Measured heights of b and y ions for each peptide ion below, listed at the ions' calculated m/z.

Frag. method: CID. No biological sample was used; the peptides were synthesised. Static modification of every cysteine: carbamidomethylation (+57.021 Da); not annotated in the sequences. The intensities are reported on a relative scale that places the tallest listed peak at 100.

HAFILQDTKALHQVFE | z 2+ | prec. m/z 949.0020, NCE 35
  295.129,2 = y2
  356.172,6 = b3
  469.256,12 = b4
  522.256,4 = y4
  582.340,11 = b5
  658.336,1 = y11^2
  659.315,18 = y5
  688.378,5 = b12^2
  710.398,11 = b6
  714.878,2 = y12^2
  752.407,36 = b13^2
  771.420,4 = y13^2
  772.399,7 = y6
  801.941,100 = b14^2
  825.425,25 = b7
  843.436,12 = y7
  844.954,17 = y14^2
  875.475,83 = b15^2
  880.473,9 = y15^2
  926.473,13 = b8
  971.531,4 = y8
  1054.568,10 = b9
  1072.579,20 = y9
  1125.605,5 = b10
  1187.605,8 = y10
  1238.689,24 = b11
  1315.664,7 = y11
  1375.748,15 = b12
  1428.748,11 = y12
  1541.832,6 = y13
  1688.901,6 = y14

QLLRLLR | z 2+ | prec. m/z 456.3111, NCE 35
  175.119,75 = y1
  242.150,6 = b2
  279.198,3 = y4^2
  288.203,26 = y2
  312.713,1 = b5^2
  335.740,10 = y5^2
  355.234,7 = b3
  369.255,9 = b6^2
  392.282,14 = y6^2
  401.287,53 = y3
  511.335,10 = b4
  557.388,5 = y4
  624.419,13 = b5
  670.472,9 = y5
  737.503,100 = b6
  783.556,2 = y6

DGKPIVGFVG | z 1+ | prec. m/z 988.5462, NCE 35
  478.266,2 = y5
  511.287,13 = b5
  610.356,34 = b6
  667.377,11 = b7
  688.403,49 = y7
  814.446,49 = b8
  816.498,9 = y8
  873.519,37 = y9
  913.514,100 = b9

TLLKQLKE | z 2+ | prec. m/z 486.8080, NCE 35
  148.060,36 = y1
  215.139,43 = b2
  228.663,68 = b4^2
  259.153,30 = y4^2
  276.155,43 = y2
  328.223,41 = b3
  379.742,32 = y6^2
  389.239,25 = y3
  413.281,100 = b7^2
  436.284,11 = y7^2
  456.318,16 = b4
  517.298,9 = y4
  584.377,7 = b5
  645.393,45 = y5
  697.461,39 = b6
  758.477,66 = y6
  825.556,9 = b7